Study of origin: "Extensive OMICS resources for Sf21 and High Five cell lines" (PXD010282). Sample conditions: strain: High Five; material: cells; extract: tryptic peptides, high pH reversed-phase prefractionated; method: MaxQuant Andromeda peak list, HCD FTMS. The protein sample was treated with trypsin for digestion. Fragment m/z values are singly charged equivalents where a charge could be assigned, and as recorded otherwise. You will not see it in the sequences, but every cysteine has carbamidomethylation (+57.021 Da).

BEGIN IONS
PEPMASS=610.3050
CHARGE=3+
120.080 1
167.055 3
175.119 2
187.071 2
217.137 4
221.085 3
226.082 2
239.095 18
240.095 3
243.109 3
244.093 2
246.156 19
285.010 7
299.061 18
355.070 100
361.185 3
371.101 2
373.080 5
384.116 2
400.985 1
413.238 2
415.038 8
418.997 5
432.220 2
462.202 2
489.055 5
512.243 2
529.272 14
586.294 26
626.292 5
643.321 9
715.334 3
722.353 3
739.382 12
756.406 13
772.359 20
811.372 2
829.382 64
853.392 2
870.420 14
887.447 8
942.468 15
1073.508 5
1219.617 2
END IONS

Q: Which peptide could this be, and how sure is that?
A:
1. NQGPVFLMIGGEGPADAR (confident, 99%)

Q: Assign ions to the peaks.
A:
ion	m/z
y9	829.382
y6	586.294
y8	772.359
y2	246.156
y10	942.468
y5	529.272
b8-NH3	870.420
b7	756.406
b7-NH3	739.382
b6	643.321
b8	887.447
b6-NH3	626.292
y11	1073.508
b2	243.109
y7	715.334
y3	361.185
y4	432.220
y1	175.119
b2-NH3	226.082
internal GGE	244.093
internal GE	187.071
y5-NH3	512.243
y9-H2O	811.372
imm F	120.080

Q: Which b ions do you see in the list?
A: b2, b6, b7 and b8.